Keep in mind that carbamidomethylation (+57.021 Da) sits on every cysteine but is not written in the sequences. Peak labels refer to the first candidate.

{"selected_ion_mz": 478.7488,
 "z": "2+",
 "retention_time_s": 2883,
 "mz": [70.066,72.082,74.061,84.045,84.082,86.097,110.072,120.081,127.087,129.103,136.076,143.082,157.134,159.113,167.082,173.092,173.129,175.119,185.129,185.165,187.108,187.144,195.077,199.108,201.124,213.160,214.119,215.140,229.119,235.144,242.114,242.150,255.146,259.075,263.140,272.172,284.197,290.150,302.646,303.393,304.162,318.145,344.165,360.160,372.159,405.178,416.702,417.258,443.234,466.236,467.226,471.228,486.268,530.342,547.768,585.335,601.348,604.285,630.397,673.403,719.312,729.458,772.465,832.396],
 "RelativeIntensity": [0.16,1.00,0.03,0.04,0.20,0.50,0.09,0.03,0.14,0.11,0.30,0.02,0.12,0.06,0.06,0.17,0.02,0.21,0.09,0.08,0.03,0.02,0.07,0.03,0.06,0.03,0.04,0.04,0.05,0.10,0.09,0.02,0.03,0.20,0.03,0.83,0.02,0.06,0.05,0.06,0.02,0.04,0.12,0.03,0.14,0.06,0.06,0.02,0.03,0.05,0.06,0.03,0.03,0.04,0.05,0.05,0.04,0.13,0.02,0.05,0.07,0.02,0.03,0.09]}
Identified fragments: 175.119 -> y1, 272.172 -> y2, 486.268 -> y4, 585.335 -> y5, 259.075 -> b2, 372.159 -> b3, 471.228 -> b4, 255.146 -> y2-NH3, 195.077 -> b2-CH4SO, 84.045 -> a1, 344.165 -> a3, 443.234 -> a4, 185.165 -> int IV-CO, 213.160 -> int IV, 70.066 -> P immonium, 72.082 -> V immonium, 86.097 -> L/I immonium
ID: [Gln->pyro-Glu]-QM[Oxidation]IVVDPR
Est. probability: 99%
Modified residues: cyclisation to pyroglutamate on the N-terminus and oxidation on M2; Explained intensity: 54%; Backbone bonds with an ion: 5 of 7; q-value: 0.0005; Protein: Tungsten-containing formylmethanofuran dehydrogenase 2 subunit B (fwdB, Q6LWL8); Protein positions: 183-190; Protein's organism: Methanococcus maripaludis; Order not shown by the fragments: Q1-M2, V5-D6

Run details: Material from Methanococcus maripaludis was analysed. The study asks which genes and proteins of the methanogenic archaeon Methanococcus maripaludis respond to selenium supply. Five replicate cultures grown with selenite (culture 0) were serially passaged eight times in selenium-free medium (cultures 1 to 8), and the proteome and transcriptome of selenium-adequate and selenium-depleted cells were compared. Selenium sources and putative transporter mutants were further tested with a reporter strain. Peptides were produced with trypsin as the protease. Instrument: Q Exactive (fragmentation by HCD).